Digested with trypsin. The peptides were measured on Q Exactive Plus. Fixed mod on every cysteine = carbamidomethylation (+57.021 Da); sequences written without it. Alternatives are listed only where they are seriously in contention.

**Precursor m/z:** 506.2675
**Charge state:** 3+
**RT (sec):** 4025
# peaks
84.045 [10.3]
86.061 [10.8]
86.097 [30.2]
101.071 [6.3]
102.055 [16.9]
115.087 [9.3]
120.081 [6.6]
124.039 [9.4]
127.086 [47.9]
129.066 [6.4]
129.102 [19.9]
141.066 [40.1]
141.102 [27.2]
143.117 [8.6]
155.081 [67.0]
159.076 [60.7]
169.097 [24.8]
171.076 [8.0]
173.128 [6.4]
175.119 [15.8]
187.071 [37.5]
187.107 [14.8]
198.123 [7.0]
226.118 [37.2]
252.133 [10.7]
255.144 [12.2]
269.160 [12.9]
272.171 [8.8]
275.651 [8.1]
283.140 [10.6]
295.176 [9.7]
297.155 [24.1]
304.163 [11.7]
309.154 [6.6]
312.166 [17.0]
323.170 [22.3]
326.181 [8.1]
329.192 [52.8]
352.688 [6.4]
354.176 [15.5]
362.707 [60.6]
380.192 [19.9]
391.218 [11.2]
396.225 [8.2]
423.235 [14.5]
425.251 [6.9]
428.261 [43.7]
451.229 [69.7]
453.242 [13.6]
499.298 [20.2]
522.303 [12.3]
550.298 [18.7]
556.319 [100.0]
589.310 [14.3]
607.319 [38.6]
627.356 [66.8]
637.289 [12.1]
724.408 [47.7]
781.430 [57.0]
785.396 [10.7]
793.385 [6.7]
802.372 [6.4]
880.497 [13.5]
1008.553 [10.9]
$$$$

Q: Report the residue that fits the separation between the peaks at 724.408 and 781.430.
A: The spacing comes out at 57.022. That corresponds to glycine (G), residue mass 57.021.

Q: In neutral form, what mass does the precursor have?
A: The m/z less the proton mass (1.00728), all multiplied by 3, is 1515.781 Da.

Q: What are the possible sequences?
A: GEPGPAGAVGPAGAVGPR - 99%

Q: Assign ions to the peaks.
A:
84.045: immonium E-H2O
101.071: int AG-CO
102.055: immonium E
127.086: int PG-CO
129.066: int AG
141.102: int PA-CO
155.081: int PG
159.076: a2+
169.097: int PA
175.119: y1+
187.071: b2+
226.118: int GPA
252.133: int PGP
255.144: y2-NH3+
272.171: y2+
283.140: int GPAG
297.155: int PAGA
312.166: y3-NH3+
323.170: int PGPA
329.192: y3+
362.707: y8++
380.192: int PGPAG
391.218: y9++
396.225: int PAGAV
428.261: y4+
451.229: int PGPAGA
453.242: int PAGAVG
499.298: y5+
556.319: y6+
627.356: y7+
637.289: b8+
724.408: y8+
781.430: y9+
793.385: b10+
880.497: y10+
1008.553: y12+